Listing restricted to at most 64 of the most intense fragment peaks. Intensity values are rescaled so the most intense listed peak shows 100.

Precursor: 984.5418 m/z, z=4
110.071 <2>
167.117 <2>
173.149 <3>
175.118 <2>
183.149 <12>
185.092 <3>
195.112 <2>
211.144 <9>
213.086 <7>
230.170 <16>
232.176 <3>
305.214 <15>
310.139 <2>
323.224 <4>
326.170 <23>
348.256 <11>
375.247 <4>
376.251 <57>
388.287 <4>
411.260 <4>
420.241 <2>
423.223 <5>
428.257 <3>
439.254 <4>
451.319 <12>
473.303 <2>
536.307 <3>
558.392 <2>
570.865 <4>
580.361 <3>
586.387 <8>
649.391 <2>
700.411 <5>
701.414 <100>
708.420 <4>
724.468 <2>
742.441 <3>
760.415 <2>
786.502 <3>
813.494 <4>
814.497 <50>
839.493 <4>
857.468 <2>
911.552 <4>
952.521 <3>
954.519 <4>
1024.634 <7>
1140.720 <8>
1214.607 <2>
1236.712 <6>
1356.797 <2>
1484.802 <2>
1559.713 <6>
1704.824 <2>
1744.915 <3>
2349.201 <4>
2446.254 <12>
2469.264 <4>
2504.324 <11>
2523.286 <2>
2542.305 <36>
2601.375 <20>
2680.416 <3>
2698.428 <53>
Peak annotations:
mz,ion
167.117,int. PP-CO
183.149,int. PL-CO
185.092,int. PD-CO
195.112,int. PP
211.144,int. PL
213.086,int. PD
305.214,cleaved tag
310.139,int. PDP
326.170,int. PLD
348.256,a1
376.251,b1
423.223,int. PIPD
439.254,int. PLDI
451.319,y1
473.303,b2
536.307,int. PLDIP
558.392,a3
570.865,y4++
580.361,y2
586.387,b3
649.391,int. PLDIPI
701.414,b4
708.420,y3
724.468,int. PPPK[+304.2071]
742.441,int. PPK[+304.2071]D
760.415,int. PK[+304.2071]DD
786.502,a5
814.497,b5
839.493,int. PPPK[+304.2071]D
857.468,int. PPK[+304.2071]DD
911.552,b6
954.519,int. PPPK[+304.2071]DD
1024.634,b7
1140.720,y4
1236.712,b9
1356.797,y6
2680.416,b19
Peptide call: [+304.2071]-APLDIPIPDPPPK[+304.2071]DDEMETDK[+304.2071]QEK[+304.2071] (confidence 0.99)
Formula: C150[13C]28H288N32[15N]8O55S
Theoretical neutral mass: 3934.1392 Da
Explained intensity: 64%
Backbone bonds with an ion: 14 of 23
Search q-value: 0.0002
Protein: Proteasome activator complex subunit 2 (Psme2, P97372)
Protein positions: 62-85
Protein's organism: Mus musculus
Observed mass: 3934.138 Da

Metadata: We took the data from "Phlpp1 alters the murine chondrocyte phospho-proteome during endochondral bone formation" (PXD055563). Sample organism: Mus musculus. Recorded for this sample: material: chondrocytes; extract: total protein (unenriched); fraction: 01. The protease here was trypsin. The experiment used Orbitrap Fusion Lumos as its mass spectrometer.